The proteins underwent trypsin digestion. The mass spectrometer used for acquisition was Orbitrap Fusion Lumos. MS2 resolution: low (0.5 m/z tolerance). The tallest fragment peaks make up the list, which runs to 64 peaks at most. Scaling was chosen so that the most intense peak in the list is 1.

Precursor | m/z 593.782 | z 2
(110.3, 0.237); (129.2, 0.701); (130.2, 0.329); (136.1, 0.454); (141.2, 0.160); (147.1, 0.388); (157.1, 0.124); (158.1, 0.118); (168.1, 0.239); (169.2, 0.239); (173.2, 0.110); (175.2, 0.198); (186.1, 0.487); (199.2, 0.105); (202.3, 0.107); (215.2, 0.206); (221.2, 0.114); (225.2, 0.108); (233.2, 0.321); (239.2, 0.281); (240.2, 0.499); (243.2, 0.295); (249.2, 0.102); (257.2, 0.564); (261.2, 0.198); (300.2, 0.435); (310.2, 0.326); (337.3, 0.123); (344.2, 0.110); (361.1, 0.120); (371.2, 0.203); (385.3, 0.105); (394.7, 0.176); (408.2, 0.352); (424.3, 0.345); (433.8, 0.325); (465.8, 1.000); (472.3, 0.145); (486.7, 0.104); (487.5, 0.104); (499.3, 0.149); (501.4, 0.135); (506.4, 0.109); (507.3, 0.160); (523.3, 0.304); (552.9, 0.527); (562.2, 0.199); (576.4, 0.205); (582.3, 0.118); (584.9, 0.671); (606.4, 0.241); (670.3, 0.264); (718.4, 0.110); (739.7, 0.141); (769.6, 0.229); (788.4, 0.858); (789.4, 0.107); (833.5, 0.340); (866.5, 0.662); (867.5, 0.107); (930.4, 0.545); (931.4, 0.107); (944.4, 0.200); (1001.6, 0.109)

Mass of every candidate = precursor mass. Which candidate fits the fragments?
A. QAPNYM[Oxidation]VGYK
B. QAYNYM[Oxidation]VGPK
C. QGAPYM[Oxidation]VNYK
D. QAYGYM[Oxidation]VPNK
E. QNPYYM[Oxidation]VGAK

Option C. b and y ions matched to peaks: 2 for A, 1 for B, 12 for C, 2 for D and 6 for E.

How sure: high
Interpreted peaks:
y_1 147.1
y_2 310.2
y_3 424.3
y_4 523.3
y_5 670.3
y_6 833.5
y_7 930.4
y_7^2 465.8
y_8 1001.6
y_8^2 501.4
b_2 186.1
b_3 257.2
y_1-18 129.2
b_2-18 168.1
b_2-17 169.2
b_3-18 239.2
b_3-17 240.2
b_4-17 337.3
b_5-18 499.3
precursor-18^2 584.9
imm Y 136.1
y_7 M+1 931.4